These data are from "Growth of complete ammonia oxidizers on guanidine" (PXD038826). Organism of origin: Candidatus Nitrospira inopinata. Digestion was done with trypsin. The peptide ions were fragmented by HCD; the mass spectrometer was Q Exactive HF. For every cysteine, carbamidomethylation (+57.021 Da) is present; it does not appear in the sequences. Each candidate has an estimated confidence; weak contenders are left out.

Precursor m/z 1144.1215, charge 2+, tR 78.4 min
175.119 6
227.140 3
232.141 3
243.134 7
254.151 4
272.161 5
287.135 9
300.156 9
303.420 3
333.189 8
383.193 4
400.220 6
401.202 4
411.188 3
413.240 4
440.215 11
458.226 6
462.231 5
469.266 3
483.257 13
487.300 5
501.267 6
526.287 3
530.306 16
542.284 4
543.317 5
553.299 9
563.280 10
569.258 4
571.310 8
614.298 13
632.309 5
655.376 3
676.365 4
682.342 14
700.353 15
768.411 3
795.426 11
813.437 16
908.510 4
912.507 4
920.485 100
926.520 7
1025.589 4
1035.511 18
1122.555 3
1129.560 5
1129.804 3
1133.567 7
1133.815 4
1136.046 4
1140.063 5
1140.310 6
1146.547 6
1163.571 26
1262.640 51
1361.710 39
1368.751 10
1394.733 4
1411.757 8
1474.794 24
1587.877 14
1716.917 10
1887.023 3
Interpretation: SALEGLELLVVQDPFLTETGR [confident, 99%]
Modifications: none | Elemental formula: C102H167N25O34 | Calculated monoisotopic mass: 2286.2107 Da | Mass error: +7.7 ppm | Explained intensity: 74% | Bonds covered: 17 of 20 | Species: Candidatus Nitrospira | Precursor neutral mass: 2286.228 Da
Assignments: y8 920.485; y11 1262.640; y12 1361.710; y10 1163.571; y13 1474.794; y9 1035.511; b8 813.437; b7 700.353; b7-H2O 682.342; y14 1587.877; b8-H2O 795.426; b5-H2O 440.215; y15 1716.917; y5 563.280; internal LEG 300.156; b6-H2O 553.299; b6 571.310; y3 333.189; b9 926.520; internal LE 243.134; b5 458.226; y10-NH3 1146.547; y1 175.119; y4 462.231; b3 272.161; a6 543.317; internal LEGL 413.240; b4-H2O 383.193; b10 1025.589; b9-H2O 908.510; y6 676.365; b4 401.202; b3-H2O 254.151; y2 232.141; y17 1887.023